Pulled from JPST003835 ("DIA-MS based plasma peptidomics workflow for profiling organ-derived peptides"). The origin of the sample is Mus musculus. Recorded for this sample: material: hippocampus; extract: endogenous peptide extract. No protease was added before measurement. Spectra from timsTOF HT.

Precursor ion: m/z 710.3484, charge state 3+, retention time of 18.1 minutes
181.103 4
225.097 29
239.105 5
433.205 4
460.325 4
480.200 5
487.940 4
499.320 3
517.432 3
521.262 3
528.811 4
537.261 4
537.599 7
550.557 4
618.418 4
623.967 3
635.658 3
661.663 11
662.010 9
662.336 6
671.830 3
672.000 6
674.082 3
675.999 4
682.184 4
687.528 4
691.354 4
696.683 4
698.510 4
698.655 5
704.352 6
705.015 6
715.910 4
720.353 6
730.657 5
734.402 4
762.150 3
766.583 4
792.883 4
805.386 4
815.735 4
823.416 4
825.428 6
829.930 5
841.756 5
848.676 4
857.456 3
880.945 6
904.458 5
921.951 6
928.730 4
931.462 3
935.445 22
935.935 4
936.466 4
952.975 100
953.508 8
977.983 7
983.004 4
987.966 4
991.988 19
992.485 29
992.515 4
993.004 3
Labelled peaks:
- 952.975: y16++
- 992.485: b17++ isotope
- 225.097: b2
- 935.445: b16++
- 991.988: b17++
- 704.352: p-H2O+++
- 904.458: y15++
- 805.386: b14++
- 433.205: b7++
Peptide: SHPSYRHLADRMGTPYLQ
Chance of being right: 90%
Precursor error: -1.8 ppm
Matched intensity: 47%
Bonds covered: 6 of 17
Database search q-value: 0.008
Measured neutral mass: 2128.023 Da